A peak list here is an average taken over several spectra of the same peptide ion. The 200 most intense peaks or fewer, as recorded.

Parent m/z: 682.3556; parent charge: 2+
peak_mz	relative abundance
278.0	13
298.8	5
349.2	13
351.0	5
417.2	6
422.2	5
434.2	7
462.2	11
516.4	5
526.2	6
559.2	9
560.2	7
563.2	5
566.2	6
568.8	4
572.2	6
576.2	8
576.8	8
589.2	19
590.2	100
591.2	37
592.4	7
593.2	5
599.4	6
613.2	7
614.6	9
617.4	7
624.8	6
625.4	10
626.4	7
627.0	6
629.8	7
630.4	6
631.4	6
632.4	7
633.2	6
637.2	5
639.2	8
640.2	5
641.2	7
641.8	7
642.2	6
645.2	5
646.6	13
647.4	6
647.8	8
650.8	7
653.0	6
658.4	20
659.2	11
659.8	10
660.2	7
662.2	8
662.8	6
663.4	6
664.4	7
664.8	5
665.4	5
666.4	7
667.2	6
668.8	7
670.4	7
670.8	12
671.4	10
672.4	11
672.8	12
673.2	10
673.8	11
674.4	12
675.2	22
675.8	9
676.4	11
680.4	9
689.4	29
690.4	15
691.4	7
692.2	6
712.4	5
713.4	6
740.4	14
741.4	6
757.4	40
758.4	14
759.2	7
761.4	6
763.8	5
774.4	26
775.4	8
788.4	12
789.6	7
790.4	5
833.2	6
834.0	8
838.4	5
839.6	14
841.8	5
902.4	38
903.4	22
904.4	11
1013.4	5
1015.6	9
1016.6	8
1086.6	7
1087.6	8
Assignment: YNAINVVPAAM(ox)GK (prob. 0.99)
Mods: oxidation on M11; Chemical formula: C60H98N16O18S; Theoretical neutral mass: 1362.6966 Da; Explained intensity: 46%; Bonds covered: 8 of 12; Source protein: Prostamide/prostaglandin F synthase (prxl2b, Q6NV24); Position in protein: 108-120; Stretches of unproven order: Y1-N2, P8-A9, M11-K13
Assigned peaks:
b2	278.0
b3	349.2
y3	351.0
y4	422.2
a4	434.2
b4	462.2
b5-NH3	559.2
b5	576.2
y6	590.2
y6 iso1	591.2
b6-NH3	658.4
y7-NH3	672.4
b6	675.2
y7	689.4
y7 iso1	690.4
b7-NH3	757.4
b7-NH3 iso1	758.4
b7	774.4
b7 iso1	775.4
y8	788.4
y8 iso1	789.6
y9	902.4
y9 iso1	903.4
b10	1013.4
y10	1015.6
y11	1086.6

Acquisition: Taxon: Danio rerio. Fragmentation was done with CID. Fragment m/z values are accurate only to about 0.5.